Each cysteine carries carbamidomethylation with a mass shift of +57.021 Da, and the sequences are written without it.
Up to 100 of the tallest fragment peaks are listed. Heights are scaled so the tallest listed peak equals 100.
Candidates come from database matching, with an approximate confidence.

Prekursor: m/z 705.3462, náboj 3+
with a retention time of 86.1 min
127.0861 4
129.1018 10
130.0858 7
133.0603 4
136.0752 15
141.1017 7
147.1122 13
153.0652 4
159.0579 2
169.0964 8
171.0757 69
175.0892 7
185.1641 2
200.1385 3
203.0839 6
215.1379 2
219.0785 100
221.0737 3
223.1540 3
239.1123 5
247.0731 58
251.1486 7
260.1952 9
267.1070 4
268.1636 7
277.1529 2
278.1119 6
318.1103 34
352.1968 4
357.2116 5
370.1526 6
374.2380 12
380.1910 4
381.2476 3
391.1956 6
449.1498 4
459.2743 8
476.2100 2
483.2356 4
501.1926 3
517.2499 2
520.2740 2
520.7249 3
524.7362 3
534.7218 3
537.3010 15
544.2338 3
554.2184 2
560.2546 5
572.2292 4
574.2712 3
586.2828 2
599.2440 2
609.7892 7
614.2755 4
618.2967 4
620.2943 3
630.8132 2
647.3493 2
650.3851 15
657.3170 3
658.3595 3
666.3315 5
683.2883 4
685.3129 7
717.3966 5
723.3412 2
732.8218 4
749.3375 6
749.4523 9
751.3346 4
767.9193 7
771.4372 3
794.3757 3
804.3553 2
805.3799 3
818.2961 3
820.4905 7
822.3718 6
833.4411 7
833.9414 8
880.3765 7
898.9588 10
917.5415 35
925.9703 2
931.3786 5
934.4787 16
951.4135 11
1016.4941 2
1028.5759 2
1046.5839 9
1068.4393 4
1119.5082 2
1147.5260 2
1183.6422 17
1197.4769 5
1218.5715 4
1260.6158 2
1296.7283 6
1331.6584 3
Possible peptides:
#1 DMAMMTHLHEPAVLYNLK: 99%
Modifications: none
Calculated monoisotopic mass: 2113.0159 Da
Mass error: +0.4 ppm
Bond coverage: 16 of 17
Measured neutral mass: 2113.017 Da
Termini: one end was not made by the enzyme
Order taken from the database: D1-M2
Identified fragments: y1-18 = 129.1018 | y1-17 = 130.0858 | immonium Y = 136.0752 | internal-PA-28 = 141.1017 | y1 = 147.1122 | internal-PA = 169.0964 | internal-MA-28 = 175.0892 | internal-MA = 203.0839 | a2 = 219.0785 | internal-HL-28 = 223.1540 | internal-TH = 239.1123 | b2 = 247.0731 | internal-HL = 251.1486 | y2 = 260.1952 | internal-HE = 267.1070 | internal-PAV = 268.1636 | internal-LY = 277.1529 | internal-YN = 278.1119 | b3 = 318.1103 | internal-THL = 352.1968 | y3-17 = 357.2116 | internal-MTH = 370.1526 | y3 = 374.2380 | internal-LHE = 380.1910 | internal-PAVL = 381.2476 | internal-LYN = 391.1956 | b4 = 449.1498 | y8^2+ = 459.2743 | internal-MTHL = 483.2356 | internal-MMTH = 501.1926 | internal-HLHE = 517.2499 | y4-17 = 520.2740 | b9^2+ = 534.7218 | y4 = 537.3010 | b10^2+ = 599.2440 | y5 = 650.3851 | b12^2+ = 683.2883 | y12^2+ = 717.3966 | b13^2+ = 732.8218 | y6 = 749.4523 | y13^2+ = 767.9193 | b7 = 818.2961 | y7 = 820.4905 | y14^2+ = 833.4411 | y14^2+ isotope = 833.9414 | y15^2+ = 898.9588 | y8 = 917.5415 | y16-17^2+ = 925.9703 | b8 = 931.3786 | y16^2+ = 934.4787 | y9-18 = 1028.5759 | y9 = 1046.5839 | b9 = 1068.4393 | y10 = 1183.6422 | b10 = 1197.4769 | y11 = 1296.7283

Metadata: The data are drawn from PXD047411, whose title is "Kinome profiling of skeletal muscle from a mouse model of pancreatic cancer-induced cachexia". Species of origin: Mus musculus. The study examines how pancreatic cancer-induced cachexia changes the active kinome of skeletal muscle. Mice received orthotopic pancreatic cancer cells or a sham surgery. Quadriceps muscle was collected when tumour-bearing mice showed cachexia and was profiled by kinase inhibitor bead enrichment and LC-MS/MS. Conditions of this sample: strain: C57BL/6J; material: quadriceps muscle; extract: multiplexed kinase inhibitor bead enrichment. Protease used: trypsin. The instrument in this experiment was Q Exactive HF; ions were fragmented by HCD.